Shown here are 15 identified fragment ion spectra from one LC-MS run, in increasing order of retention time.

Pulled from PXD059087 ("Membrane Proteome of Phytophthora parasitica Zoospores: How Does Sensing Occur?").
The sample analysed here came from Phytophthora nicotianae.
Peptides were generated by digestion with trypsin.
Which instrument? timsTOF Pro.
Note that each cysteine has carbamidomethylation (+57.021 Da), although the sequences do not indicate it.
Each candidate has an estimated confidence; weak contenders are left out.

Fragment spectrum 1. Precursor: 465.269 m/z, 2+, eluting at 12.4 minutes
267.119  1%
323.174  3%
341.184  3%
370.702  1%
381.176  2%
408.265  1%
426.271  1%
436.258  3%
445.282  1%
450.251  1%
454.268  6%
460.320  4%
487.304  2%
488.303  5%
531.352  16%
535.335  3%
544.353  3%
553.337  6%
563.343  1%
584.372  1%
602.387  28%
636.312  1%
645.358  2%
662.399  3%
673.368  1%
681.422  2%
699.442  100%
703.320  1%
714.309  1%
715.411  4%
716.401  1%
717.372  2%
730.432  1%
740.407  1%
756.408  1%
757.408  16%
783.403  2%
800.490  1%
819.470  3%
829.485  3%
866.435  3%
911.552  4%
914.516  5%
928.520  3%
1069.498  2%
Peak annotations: 531.352 = y5 | 602.387 = y6 +A | 699.442 = y7 +P | 800.490 = y8 +T | 381.176 = b4-H2O | 341.184 = TPAA internal | 454.268 = PAATI internal | 553.337 = PAATIV internal
Candidate peptides: {"ETPAATIVK": "99%"}
Modified residues: none | Theoretical neutral mass: 928.5229 Da | Measured neutral mass: 928.523 Da

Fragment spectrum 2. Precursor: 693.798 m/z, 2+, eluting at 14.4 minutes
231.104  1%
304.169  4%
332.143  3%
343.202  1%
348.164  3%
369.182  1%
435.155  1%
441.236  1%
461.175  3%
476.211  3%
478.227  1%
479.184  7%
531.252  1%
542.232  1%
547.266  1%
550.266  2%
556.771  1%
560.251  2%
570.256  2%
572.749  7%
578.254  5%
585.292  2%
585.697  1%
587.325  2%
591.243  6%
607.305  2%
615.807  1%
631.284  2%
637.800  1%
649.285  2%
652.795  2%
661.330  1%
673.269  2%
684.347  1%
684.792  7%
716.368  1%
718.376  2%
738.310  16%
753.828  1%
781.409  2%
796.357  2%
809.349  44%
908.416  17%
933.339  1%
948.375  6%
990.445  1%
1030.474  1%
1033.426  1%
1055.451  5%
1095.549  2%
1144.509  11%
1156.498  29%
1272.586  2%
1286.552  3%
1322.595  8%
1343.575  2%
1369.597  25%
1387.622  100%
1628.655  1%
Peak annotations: 304.169 = y2 +ER | 476.211 = y4 +GD | 591.243 = y5 +D | 738.310 = y6 +F | 809.349 = y7 +A | 908.416 = y8 +V | 1055.451 = y9 +M[Oxidation] | 1156.498 = y10 +T | 332.143 = b3 +TET | 479.184 = b4 +M[Oxidation] | 578.254 = b5 +V | 649.285 = b6 +A | 796.357 = b7 +F | 461.175 = b4-H2O | 560.251 = b5-H2O | 585.292 = b6-CH4SO | 631.284 = b6-H2O | 684.792 = precursor-H2O^2+ | 435.155 = FDGD internal
Candidate peptides: {"TETM[Oxidation]VAFDGDER": "99%"}
Modified residues: oxidation on M4 | Theoretical neutral mass: 1385.5769 Da | Measured neutral mass: 1385.581 Da

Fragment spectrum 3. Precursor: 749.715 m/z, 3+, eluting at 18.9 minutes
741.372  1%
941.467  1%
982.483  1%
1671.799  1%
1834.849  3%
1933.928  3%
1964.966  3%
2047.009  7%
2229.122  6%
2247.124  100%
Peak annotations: 941.467 = y8 | 1671.799 = y14 | 1834.849 = y15 +Y | 1933.928 = y16 +V | 2047.009 = y17 +L | 982.483 = b17^2+ | 2247.124 = precursor
Candidate peptides: {"SILVYKDDEDKSINLDDHK": "90%"}
Modified residues: none | Theoretical neutral mass: 2246.1067 Da | Measured neutral mass: 2246.123 Da

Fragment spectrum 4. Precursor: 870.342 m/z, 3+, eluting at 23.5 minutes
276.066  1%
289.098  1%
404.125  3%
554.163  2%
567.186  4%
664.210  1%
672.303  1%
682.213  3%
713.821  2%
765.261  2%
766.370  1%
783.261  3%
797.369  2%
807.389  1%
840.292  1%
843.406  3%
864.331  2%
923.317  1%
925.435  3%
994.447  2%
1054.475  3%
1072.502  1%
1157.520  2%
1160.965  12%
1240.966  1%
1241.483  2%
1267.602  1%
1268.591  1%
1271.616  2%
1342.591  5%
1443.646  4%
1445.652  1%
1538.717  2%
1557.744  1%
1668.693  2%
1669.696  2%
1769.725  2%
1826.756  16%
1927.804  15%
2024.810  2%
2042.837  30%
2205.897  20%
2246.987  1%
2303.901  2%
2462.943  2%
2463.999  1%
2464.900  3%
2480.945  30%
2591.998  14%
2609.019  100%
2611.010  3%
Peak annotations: 807.389 = y7 | 1072.502 = y10 +AGH | 1668.693 = y14 | 1769.725 = y15 +T | 1826.756 = y16 +G | 1927.804 = y17 +T | 2042.837 = y18 +D | 2205.897 = y19 +Y | 1160.965 = y20^2+ +D | 2480.945 = y21 +C | 1240.966 = y21^2+ | 289.098 = b3 +GAC | 404.125 = b4 +D | 567.186 = b5 +Y | 682.213 = b6 +D | 783.261 = b7 +T | 840.292 = b8 +G | 2024.810 = y18-H2O | 2303.901 = y20-NH3 | 2462.943 = y21-H2O | 664.210 = b6-H2O | 765.261 = b7-H2O | 923.317 = b9-H2O | 864.331 = precursor-H2O^3+ | 2609.019 = precursor | 276.066 = CD internal | 1669.696 = y14 M+1
Candidate peptides: {"GACDYDTGTCECFAGHMGLACQK": "90%"}
Modified residues: only the fixed ones | Theoretical neutral mass: 2607.9909 Da | Measured neutral mass: 2608.004 Da
Probably mixed in: HHQTYVNNYNATLEQYAEAESK (3+), giving 766.370 = b6 | 797.369 = y7 | 925.435 = y8 | 994.447 = b8 | 1054.475 = y9 | 1157.520 = b9 | 1342.591 = b11 | 1443.646 = b12

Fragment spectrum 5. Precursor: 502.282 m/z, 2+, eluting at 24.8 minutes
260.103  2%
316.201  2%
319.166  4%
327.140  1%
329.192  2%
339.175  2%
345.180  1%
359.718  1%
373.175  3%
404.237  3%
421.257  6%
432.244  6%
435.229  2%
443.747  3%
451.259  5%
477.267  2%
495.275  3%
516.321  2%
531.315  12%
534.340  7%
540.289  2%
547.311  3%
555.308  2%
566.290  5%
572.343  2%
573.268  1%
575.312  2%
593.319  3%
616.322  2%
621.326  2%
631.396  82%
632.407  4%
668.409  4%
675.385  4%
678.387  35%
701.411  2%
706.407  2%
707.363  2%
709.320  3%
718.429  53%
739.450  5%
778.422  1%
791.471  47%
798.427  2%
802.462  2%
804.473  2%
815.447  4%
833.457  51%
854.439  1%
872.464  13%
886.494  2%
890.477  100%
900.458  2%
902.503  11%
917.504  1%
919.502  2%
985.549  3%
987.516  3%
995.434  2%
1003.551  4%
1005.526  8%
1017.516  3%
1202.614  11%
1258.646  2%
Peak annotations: 421.257 = y3 +FVR | 534.340 = y4 +I | 631.396 = y5 +P | 316.201 = y5^2+ | 718.429 = y6 +S | 359.718 = y6^2+ | 833.457 = y7 +D | 890.477 = y8 +G | 373.175 = b4 | 815.447 = y7-H2O | 872.464 = y8-H2O | 345.180 = a4
Candidate peptides: {"LGDSPIFVR": "99%"}
Modified residues: none | Theoretical neutral mass: 1002.5498 Da | Measured neutral mass: 1002.549 Da

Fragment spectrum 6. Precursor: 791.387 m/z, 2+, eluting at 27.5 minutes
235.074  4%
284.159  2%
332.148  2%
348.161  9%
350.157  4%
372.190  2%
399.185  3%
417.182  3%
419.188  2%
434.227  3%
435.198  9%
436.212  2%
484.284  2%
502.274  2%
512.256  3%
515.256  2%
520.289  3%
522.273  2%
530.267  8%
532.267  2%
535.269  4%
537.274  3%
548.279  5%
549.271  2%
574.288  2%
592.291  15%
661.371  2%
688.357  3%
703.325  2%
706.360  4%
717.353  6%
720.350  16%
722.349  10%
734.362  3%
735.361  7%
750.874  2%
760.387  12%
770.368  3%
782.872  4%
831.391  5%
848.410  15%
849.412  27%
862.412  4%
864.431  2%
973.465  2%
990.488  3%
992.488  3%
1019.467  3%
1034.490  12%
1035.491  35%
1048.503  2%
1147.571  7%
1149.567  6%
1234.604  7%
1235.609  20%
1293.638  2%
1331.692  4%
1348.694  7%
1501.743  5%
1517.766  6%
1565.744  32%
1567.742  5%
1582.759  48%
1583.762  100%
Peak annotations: 434.227 = y3 +CVR | 535.269 = y4 +T | 592.291 = y5 +G | 720.350 = y6 +Q | 848.410 = y7 +Q | 1034.490 = y8 +W | 1147.571 = y9 +L | 574.288 = y9^2+ | 1234.604 = y10 +S | 235.074 = b2 +M[Oxidation]S | 348.161 = b3 +L | 435.198 = b4 +S | 548.279 = b5 +L | 734.362 = b6 +W | 862.412 = b7 +Q | 990.488 = b8 +Q | 703.325 = y6-NH3 | 831.391 = y7-NH3 | 417.182 = b4-H2O | 530.267 = b5-H2O | 973.465 = b8-NH3 | 706.360 = a6 | 782.872 = precursor-NH3^2+
Candidate peptides: {"M[Oxidation]SLSLWQQGTCVR": "99%"}
Modified residues: oxidation on M1 | Theoretical neutral mass: 1580.7439 Da | Measured neutral mass: 1580.759 Da

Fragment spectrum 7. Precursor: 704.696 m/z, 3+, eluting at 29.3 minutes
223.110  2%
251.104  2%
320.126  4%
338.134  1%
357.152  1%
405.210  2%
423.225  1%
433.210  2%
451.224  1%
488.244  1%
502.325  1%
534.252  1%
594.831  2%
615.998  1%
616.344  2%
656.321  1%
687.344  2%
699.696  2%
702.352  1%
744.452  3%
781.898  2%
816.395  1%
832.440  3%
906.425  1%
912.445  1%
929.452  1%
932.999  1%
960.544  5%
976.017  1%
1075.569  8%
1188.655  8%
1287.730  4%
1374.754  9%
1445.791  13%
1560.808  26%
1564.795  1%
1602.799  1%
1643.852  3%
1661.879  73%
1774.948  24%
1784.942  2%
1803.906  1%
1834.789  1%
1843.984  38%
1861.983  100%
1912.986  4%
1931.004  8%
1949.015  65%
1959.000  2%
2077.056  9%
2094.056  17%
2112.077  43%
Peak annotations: 502.325 = y4 | 960.544 = y8 | 1075.569 = y9 +D | 1188.655 = y10 +L | 594.831 = y10^2+ | 1287.730 = y11 +V | 1374.754 = y12 +S | 1445.791 = y13 +A | 1560.808 = y14 +D | 1661.879 = y15 +T | 1774.948 = y16 +L | 1861.983 = y17 +S | 1949.015 = y18 +S | 251.104 = b2 +YS | 338.134 = b3 +S | 451.224 = b4 +L | 1643.852 = y15-H2O | 1843.984 = y17-H2O | 1931.004 = y18-H2O | 320.126 = b3-H2O | 433.210 = b4-H2O | 534.252 = b5-H2O | 906.425 = b9-H2O | 223.110 = a2 | 423.225 = a4 | 2112.077 = precursor
Candidate peptides: {"YSSLTDASVLDTDKNLEIK": "99%"}
Modified residues: none | Theoretical neutral mass: 2111.0634 Da | Measured neutral mass: 2111.066 Da

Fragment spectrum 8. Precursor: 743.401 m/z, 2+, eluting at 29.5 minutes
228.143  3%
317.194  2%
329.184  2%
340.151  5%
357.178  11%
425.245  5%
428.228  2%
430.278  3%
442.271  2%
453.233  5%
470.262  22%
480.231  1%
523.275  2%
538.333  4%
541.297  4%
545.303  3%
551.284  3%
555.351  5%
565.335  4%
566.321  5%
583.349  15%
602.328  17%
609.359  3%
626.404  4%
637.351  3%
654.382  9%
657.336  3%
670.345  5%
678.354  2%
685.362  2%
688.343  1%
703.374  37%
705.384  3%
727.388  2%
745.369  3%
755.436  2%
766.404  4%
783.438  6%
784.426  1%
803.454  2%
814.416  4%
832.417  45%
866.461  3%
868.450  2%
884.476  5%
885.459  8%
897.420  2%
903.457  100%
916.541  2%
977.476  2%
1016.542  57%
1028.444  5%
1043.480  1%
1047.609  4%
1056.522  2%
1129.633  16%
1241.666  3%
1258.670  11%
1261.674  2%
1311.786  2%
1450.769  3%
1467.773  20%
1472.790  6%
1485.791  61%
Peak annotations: 317.194 = y3 +AAR | 430.278 = y4 +I | 545.303 = y5 +D | 602.328 = y6 +G | 703.374 = y7 +T | 832.417 = y8 +E | 903.457 = y9 +A | 1016.542 = y10 +L | 1129.633 = y11 +L | 1258.670 = y12 +E | 357.178 = b3 +LNE | 470.262 = b4 +L | 583.349 = b5 +L | 654.382 = b6 +A | 884.476 = b8 +ET | 1056.522 = b10 +GD | 685.362 = y7-H2O | 814.416 = y8-H2O | 678.354 = y13-NH3^2+ | 340.151 = b3-NH3 | 453.233 = b4-NH3 | 565.335 = b5-H2O | 566.321 = b5-NH3 | 637.351 = b6-NH3 | 766.404 = b7-NH3 | 866.461 = b8-H2O | 329.184 = a3 | 442.271 = a4 | 555.351 = a5 | 1485.791 = precursor
Candidate peptides: {"LNELLAETGDIAAR": "99%"}
Modified residues: none | Theoretical neutral mass: 1484.7835 Da | Measured neutral mass: 1484.787 Da

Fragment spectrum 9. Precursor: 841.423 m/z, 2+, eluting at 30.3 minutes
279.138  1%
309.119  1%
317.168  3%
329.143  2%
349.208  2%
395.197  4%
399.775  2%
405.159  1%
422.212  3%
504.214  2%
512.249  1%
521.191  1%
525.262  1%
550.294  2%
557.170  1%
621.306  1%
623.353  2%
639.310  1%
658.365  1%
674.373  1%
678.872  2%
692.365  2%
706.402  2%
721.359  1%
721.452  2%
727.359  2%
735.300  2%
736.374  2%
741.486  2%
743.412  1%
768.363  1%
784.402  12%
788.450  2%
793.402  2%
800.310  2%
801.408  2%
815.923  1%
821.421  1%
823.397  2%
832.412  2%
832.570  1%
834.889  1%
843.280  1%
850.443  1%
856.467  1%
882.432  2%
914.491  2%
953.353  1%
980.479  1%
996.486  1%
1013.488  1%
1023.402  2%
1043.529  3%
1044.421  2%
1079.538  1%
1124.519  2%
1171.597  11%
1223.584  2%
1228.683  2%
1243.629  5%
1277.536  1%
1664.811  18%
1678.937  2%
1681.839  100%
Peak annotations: 801.408 = y6 | 914.491 = y7 +L | 1043.529 = y8 +E | 1171.597 = y9 +Q | 784.402 = y13^2+ | 639.310 = b6 | 768.363 = b7 +E | 1124.519 = b10 +LQD | 1223.584 = b11 +V | 727.359 = y12-NH3^2+ | 309.119 = b3-H2O | 422.212 = b4-H2O | 621.306 = b6-H2O | 832.412 = precursor-H2O^2+ | 1681.839 = precursor
Candidate peptides: {"NPDLAQELQDVHFR": "99%"}
Modified residues: none | Theoretical neutral mass: 1680.8220 Da | Measured neutral mass: 1680.831 Da

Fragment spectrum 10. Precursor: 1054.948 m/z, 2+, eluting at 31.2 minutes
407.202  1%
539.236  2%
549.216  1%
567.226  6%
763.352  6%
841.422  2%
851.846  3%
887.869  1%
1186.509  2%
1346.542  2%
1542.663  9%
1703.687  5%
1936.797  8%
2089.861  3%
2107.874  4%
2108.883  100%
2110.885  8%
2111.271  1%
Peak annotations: 841.422 = y6 | 1186.509 = y9 +DDD | 1346.542 = y10 +C | 1542.663 = y12 +PV | 851.846 = y13^2+ +C | 1936.797 = y15 +YA | 567.226 = b5 | 763.352 = b7 +PV | 549.216 = b5-H2O | 539.236 = a5 | 2108.883 = precursor
Candidate peptides: {"TAYACPVCDDDYFNELR": "90%"}
Modified residues: only the fixed ones | Theoretical neutral mass: 2107.8615 Da | Measured neutral mass: 2107.881 Da

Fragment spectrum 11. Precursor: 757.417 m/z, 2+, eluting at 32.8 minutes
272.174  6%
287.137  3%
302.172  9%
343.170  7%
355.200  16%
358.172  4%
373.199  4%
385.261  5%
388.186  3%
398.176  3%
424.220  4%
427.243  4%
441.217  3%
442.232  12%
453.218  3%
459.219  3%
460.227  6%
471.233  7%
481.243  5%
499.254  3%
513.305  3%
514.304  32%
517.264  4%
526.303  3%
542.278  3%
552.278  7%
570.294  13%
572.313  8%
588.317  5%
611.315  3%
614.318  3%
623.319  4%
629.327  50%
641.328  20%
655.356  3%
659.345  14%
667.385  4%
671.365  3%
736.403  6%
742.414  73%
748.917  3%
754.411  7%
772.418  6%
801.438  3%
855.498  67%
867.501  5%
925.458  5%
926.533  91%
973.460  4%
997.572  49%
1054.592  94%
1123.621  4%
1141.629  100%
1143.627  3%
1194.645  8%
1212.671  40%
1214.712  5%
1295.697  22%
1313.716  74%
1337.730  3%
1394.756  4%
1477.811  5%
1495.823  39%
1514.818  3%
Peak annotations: 272.174 = y2 +PR | 385.261 = y3 +L | 514.304 = y4 +E | 629.327 = y5 +D | 742.414 = y6 +L | 855.498 = y7 +L | 926.533 = y8 +A | 997.572 = y9 +A | 1054.592 = y10 +G | 1141.629 = y11 +S | 1212.671 = y12 +A | 1313.716 = y13 +T | 302.172 = b3 +TVT | 517.264 = b6 +ASG | 659.345 = b8 +AA | 772.418 = b9 +L | 611.315 = y5-H2O | 1123.621 = y11-H2O | 1194.645 = y12-H2O | 1295.697 = y13-H2O | 1394.756 = y14-H2O | 355.200 = b4-H2O | 442.232 = b5-H2O | 499.254 = b6-H2O | 570.294 = b7-H2O | 641.328 = b8-H2O | 754.411 = b9-H2O | 867.501 = b10-H2O | 748.917 = precursor-NH3^2+ | 287.137 = ASGA internal
Candidate peptides: {"TVTASGAALLDELPR": "99%"}
Modified residues: none | Theoretical neutral mass: 1512.8148 Da | Measured neutral mass: 1512.819 Da

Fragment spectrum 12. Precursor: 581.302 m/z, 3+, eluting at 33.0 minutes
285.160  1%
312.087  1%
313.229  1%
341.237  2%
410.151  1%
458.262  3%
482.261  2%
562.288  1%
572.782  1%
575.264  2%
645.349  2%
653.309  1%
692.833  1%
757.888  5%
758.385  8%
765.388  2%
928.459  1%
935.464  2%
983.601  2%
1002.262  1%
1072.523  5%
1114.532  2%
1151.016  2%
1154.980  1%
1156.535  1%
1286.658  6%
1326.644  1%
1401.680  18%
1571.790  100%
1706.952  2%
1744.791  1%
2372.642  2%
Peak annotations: 458.262 = y4 | 935.464 = y7 +QYW | 1072.523 = y8 +H | 1286.658 = y10 +TL | 1401.680 = y11 +D | 757.888 = y12^2+ +I | 1571.790 = y13 +G | 692.833 = y11-NH3^2+ | 575.264 = QYWP internal | 758.385 = y12^2+ M+1
Candidate peptides: {"GLGIDTLHQYWPDVK": "99%"}
Modified residues: none | Theoretical neutral mass: 1740.8835 Da | Measured neutral mass: 1740.884 Da

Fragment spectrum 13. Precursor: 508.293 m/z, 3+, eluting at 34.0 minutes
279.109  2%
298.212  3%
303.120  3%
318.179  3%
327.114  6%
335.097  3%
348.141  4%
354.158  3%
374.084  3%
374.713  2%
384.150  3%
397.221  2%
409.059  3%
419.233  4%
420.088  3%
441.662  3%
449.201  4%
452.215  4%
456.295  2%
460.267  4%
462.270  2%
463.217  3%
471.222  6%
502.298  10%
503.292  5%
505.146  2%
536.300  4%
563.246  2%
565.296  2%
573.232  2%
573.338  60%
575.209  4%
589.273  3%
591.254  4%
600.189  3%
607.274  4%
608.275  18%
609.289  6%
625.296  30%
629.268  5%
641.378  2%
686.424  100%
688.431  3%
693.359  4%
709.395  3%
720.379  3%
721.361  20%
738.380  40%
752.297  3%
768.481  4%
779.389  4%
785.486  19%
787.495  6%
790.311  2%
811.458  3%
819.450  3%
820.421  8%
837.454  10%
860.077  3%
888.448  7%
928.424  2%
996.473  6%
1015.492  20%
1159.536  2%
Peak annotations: 318.179 = y3 +GNK | 502.298 = y5 +IA | 573.338 = y6 +A | 686.424 = y7 +I | 785.486 = y8 +V | 625.296 = b6 | 738.380 = b7 +I | 837.454 = b8 +V | 608.275 = b6-NH3 | 720.379 = b7-H2O | 721.361 = b7-NH3 | 819.450 = b8-H2O | 820.421 = b8-NH3 | 298.212 = IAI internal | 384.150 = GPDN internal
Candidate peptides: {"QLGPDNIVIAIAGNK": "90%"}
Modified residues: none | Theoretical neutral mass: 1521.8515 Da | Measured neutral mass: 1521.857 Da

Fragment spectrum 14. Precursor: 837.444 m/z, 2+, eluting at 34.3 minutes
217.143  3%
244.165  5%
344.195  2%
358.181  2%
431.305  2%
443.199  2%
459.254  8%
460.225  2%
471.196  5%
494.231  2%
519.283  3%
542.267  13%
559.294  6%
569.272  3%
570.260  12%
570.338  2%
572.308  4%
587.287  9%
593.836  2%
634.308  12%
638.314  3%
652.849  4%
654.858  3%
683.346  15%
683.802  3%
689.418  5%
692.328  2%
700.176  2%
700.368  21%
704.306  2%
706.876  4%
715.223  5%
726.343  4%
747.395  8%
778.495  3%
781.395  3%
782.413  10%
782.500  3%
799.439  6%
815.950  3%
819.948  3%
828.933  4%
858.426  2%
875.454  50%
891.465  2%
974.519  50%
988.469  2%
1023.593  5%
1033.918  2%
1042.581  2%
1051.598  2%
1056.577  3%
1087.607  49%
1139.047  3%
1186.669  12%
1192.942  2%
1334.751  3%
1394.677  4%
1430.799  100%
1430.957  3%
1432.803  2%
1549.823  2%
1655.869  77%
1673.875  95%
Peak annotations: 244.165 = y2 +PK | 519.283 = y5 +SST | 634.308 = y6 +D | 747.395 = y7 +L | 875.454 = y8 +Q | 974.519 = y9 +V | 1087.607 = y10 +L | 1186.669 = y11 +V | 593.836 = y11^2+ | 1430.799 = y13 +PF | 587.287 = b5 | 700.368 = b6 +L | 799.439 = b7 +V | 858.426 = y8-NH3 | 471.196 = b4-NH3 | 569.272 = b5-H2O | 570.260 = b5-NH3 | 683.346 = b6-NH3 | 782.413 = b7-NH3 | 559.294 = a5 | 828.933 = precursor-NH3^2+ | 1673.875 = precursor
Candidate peptides: {"QDPFVLVQLDSSTPK": "99%"}
Modified residues: none | Theoretical neutral mass: 1672.8672 Da | Measured neutral mass: 1672.873 Da

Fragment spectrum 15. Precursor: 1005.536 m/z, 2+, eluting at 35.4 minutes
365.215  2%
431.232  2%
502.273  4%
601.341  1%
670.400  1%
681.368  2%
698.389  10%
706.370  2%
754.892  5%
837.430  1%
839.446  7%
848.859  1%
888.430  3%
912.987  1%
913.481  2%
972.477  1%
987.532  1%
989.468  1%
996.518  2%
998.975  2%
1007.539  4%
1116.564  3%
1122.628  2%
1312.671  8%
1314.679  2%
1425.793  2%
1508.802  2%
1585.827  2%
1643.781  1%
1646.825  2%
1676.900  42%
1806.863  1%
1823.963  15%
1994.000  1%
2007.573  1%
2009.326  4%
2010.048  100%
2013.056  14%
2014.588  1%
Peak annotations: 888.430 = y8 | 1116.564 = y10 +EV | 1312.671 = y12 +PV | 706.370 = y13^2+ +V | 1508.802 = y14 +P | 754.892 = y14^2+ | 1676.900 = y16 +PA | 1823.963 = y17 +F | 431.232 = b4 | 502.273 = b5 +A | 698.389 = b7 +PV | 1122.628 = b11 | 670.400 = a7 | 996.518 = precursor-H2O^2+ | 2010.048 = precursor
Candidate peptides: {"SVFPAPVPVEVPEDLTADK": "90%"}
Modified residues: none | Theoretical neutral mass: 2009.0357 Da | Measured neutral mass: 2009.057 Da